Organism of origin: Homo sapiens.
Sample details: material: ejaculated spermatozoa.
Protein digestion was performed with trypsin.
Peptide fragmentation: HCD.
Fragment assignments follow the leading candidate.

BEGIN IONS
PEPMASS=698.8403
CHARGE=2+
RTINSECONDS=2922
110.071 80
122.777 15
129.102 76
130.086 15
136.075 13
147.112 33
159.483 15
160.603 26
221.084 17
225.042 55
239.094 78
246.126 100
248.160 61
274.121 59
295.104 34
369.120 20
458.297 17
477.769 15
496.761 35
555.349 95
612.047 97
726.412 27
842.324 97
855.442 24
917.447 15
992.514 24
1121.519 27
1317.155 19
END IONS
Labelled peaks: {"147.11": "y1+ +K", "248.16": "y2+ +T", "458.30": "y4+ +PI", "555.35": "y5+ +P", "726.41": "y7+ +GN", "992.51": "y9+ +HE", "496.76": "y9++", "274.12": "b2+ +C(cam)I", "842.32": "b7+", "129.10": "y1-H2O+", "130.09": "y1-NH3+", "246.13": "a2+", "110.07": "imm(H)"}
Sequence: C(cam)IMHEGNPPITK - 99%
PTMs: carbamidomethylation on C1; Molecular formula: C59H97N17O18S2; Precursor mass error: +1.5 ppm; Matched intensity: 60%; Cleavages seen: 7 of 11; Protein match: Disintegrin and metalloproteinase domain-containing protein 29 (ADAM29, Q9UKF5); Protein positions: 354-365; Order taken from the database: C1-I2, H4-E5, G6-N7, P9-I10